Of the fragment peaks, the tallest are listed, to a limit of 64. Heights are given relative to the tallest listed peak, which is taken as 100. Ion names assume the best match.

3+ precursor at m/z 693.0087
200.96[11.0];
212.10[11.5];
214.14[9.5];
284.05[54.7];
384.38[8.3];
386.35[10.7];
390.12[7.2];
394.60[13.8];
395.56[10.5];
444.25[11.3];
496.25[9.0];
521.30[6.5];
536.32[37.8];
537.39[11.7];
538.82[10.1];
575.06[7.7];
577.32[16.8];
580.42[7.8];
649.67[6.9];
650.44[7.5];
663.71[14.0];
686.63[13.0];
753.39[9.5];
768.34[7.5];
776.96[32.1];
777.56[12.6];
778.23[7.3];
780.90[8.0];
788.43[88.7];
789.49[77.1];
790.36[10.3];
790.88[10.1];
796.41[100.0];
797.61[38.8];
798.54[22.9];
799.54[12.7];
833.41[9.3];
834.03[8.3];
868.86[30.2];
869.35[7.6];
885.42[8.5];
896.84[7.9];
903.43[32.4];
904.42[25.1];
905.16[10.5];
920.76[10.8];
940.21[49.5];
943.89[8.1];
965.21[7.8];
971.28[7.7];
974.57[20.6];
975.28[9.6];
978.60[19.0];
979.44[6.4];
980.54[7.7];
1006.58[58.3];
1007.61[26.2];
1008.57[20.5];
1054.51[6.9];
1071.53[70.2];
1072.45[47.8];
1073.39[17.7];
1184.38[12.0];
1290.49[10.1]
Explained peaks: {"b7": 796.41, "y7": 788.43, "y10": 1071.53, "b9": 1006.58, "y10 13C": 1072.45, "b7 13C": 797.61, "y10^2+": 536.32, "y8": 903.43, "b9 13C": 1007.61, "y9": 974.57, "y5": 577.32, "y18^2+": 975.28, "y8-H2O": 885.42, "b17-H2O^2+": 869.35, "a7": 768.34, "y10-NH3": 1054.51}
Assignment: KFSNGDFPLPADPNSAPFR
Assignment confidence: almost certain, 99%
Precursor error: -1.1 ppm | Intensity explained: 45% | Protein: UDP-glycosyltransferase 74B1 (UGT74B1, O48676) | Position in protein: 146-164 | Measured neutral mass: 2076.004 Da

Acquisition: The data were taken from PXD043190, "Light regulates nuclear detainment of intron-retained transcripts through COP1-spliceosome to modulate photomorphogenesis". The sample under study is from Arabidopsis thaliana. Experimental condition: genotype: DCS5 overexpression (YFP tag); treatment: immunoprecipitation bait DCS5 (YFP tag). Digestion protease: trypsin. Mass spectrometer: Orbitrap Fusion. Fragmentation method: HCD. Expect fragment mass errors of up to 0.5 m/z.